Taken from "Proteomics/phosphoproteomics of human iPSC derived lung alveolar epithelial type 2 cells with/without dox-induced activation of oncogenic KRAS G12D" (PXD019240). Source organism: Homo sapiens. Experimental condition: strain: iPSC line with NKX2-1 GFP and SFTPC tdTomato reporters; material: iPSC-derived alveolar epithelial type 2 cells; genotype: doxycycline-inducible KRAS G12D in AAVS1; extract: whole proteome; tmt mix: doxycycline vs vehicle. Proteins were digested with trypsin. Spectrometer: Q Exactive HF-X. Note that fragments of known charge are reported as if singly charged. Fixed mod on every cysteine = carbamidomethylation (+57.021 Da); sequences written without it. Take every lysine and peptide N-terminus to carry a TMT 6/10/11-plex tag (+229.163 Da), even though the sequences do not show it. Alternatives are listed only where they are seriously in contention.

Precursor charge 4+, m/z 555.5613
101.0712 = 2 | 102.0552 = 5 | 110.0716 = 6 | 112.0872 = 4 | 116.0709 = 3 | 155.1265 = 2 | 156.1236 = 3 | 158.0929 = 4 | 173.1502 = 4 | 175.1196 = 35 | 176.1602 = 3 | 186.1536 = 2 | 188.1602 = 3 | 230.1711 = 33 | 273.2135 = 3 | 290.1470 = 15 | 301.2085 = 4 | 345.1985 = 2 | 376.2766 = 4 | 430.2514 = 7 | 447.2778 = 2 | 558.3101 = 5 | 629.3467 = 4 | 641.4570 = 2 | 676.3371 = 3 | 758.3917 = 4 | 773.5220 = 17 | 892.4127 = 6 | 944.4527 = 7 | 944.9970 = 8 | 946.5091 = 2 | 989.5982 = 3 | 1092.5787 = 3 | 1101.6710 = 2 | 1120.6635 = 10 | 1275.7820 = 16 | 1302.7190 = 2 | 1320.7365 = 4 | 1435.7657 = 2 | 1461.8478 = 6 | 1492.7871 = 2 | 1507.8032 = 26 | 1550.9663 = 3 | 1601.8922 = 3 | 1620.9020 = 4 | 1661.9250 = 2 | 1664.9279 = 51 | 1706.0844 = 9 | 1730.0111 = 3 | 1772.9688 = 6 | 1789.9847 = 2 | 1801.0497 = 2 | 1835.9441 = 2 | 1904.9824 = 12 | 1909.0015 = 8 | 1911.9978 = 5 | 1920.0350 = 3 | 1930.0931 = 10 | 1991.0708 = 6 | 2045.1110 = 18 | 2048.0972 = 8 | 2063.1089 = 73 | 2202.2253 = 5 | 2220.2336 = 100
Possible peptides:
1. AEQAEADKKAAEDR: 0.99
Calculated monoisotopic mass: 2218.2162 Da
Precursor error: -0.1 ppm
Share of listed intensity explained: 32%
Bond coverage: 10 of 13
Taxon: Homo sapiens
Measured neutral mass: 2218.216 Da
Peak assignments: y1 175.12 | y2 290.15 | y7 1275.78 | y9 1461.85 | y11 1661.93 | y12 1789.98 | b1 301.21 | b2 430.25 | b3 558.31 | b4 629.35 | b5 758.39 | b7 944.45 | b10 1730.01 | b11 1801.05 | b12 1930.09 | b13 2045.11 | y1-NH3 158.09 | y12-NH3 1772.97 | a1 273.21 | Imm-Q 101.07 | Imm-E 102.06 | Imm-R-NH3 112.09 | tag ion 230.17